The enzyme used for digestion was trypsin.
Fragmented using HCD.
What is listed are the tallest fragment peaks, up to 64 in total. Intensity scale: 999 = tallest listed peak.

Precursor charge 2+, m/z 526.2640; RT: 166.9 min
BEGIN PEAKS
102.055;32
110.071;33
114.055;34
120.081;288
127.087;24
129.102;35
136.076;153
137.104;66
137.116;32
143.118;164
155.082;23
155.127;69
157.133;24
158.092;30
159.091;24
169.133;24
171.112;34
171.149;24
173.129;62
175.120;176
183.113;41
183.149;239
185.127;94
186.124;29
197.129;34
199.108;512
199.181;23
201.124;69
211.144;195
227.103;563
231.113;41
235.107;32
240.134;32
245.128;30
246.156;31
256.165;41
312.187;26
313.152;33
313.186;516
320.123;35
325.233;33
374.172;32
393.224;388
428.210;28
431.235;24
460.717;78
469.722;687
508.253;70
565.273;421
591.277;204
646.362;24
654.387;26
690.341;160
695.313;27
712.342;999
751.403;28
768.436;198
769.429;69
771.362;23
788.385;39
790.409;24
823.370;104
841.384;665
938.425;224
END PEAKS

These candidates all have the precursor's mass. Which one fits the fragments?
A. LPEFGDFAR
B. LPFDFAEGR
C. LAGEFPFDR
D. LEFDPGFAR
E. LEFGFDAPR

LPEFGDFAR, choice A.

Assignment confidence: 0.99
Ion assignments:
102.055 → imm E
120.081 → imm F
158.092 → y1-NH3
175.120 → y1
183.149 → a2
199.108 → PE-CO internal
211.144 → b2
227.103 → PE internal
246.156 → y2
320.123 → FGD internal
374.172 → PEF internal
393.224 → y3
460.717 → y8-H2O++
469.722 → y8++
508.253 → y4
565.273 → y5
695.313 → y6-NH3
712.342 → y6
823.370 → y7-H2O
841.384 → y7